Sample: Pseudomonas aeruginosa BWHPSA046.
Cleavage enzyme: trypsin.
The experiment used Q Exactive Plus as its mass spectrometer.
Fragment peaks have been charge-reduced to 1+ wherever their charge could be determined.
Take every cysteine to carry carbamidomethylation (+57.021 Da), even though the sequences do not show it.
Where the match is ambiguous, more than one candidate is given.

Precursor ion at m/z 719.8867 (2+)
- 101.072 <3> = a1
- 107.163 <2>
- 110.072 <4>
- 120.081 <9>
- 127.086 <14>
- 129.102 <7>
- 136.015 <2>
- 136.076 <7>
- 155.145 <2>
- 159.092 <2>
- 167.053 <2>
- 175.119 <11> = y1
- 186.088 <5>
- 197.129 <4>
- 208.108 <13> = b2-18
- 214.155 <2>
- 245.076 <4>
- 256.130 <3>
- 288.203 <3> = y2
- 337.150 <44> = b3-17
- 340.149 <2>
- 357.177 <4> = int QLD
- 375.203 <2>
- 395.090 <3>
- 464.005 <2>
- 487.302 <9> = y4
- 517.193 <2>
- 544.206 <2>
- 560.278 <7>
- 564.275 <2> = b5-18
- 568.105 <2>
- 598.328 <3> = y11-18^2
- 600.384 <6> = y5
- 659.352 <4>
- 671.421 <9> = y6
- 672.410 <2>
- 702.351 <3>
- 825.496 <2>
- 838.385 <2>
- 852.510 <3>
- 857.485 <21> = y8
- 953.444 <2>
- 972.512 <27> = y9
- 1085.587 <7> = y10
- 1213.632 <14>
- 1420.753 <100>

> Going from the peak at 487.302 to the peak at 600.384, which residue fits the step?
The gap comes to 113.082. The residue that fits is leucine or isoleucine (L/I), residue mass 113.084.

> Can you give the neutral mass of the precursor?
Neutral mass = 2 × (m/z − 1.00728) = 1437.759 Da.

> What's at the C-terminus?
Arginine, symbol R.

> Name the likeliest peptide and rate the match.
QPQLDGEAIAQLR
Probability: 0.99

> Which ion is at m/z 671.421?
What appears at m/z 671.421 is y6, namely the last 6 residues (AIAQLR), charge 1+.

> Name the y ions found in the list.
y1, y2, y4, y5, y6, y8, y9 and y10.